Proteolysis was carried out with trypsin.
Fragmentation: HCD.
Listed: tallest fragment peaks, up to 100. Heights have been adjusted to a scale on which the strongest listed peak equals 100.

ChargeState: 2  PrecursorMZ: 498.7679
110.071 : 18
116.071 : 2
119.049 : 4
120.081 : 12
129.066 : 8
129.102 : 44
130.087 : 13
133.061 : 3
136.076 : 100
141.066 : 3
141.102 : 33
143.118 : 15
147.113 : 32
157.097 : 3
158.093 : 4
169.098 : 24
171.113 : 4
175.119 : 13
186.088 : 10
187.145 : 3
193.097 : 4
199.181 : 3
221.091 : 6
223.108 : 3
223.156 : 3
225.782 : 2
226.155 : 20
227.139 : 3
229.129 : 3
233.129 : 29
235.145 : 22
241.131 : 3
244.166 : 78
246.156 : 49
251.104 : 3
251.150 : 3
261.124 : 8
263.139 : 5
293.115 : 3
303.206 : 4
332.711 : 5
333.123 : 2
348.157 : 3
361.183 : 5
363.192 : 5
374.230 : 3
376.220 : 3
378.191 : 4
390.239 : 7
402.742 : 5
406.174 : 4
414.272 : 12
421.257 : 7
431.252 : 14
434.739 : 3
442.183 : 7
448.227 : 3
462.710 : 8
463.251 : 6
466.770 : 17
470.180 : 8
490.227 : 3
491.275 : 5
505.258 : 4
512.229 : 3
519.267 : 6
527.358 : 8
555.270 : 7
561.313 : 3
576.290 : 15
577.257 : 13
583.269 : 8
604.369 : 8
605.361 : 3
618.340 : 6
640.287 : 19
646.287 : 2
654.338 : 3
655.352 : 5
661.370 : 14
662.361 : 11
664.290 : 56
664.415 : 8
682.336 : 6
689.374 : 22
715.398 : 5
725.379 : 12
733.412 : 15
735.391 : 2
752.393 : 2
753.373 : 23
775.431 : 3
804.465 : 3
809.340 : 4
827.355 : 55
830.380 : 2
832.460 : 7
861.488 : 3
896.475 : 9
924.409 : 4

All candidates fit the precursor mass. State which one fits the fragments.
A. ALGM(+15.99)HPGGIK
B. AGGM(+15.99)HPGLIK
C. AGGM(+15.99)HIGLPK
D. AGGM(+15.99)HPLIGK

C. Matched b and y ions stand at 3 for A, 10 for B, 15 for C and 10 for D.

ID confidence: 99%
Annotation: {"110.071": "immonium H", "129.066": "b2", "129.102": "y1-H2O", "130.087": "y1-NH3", "147.113": "y1", "158.093": "a3", "186.088": "b3", "226.155": "y2-H2O", "227.139": "y2-NH3", "244.166": "y2", "332.711": "y6++", "333.123": "b4", "402.742": "y8-CH4SO++", "414.272": "y4", "421.257": "internal HIGL", "431.252": "y9-CH4SO++", "434.739": "y8++", "463.251": "y9++", "466.770": "precursor-CH4SO++", "470.180": "b5", "519.267": "b6-CH4SO", "527.358": "y5", "555.270": "a6", "576.290": "b7-CH4SO", "583.269": "b6", "640.287": "b7", "664.415": "y6", "689.374": "b8-CH4SO", "725.379": "a8", "753.373": "b8"}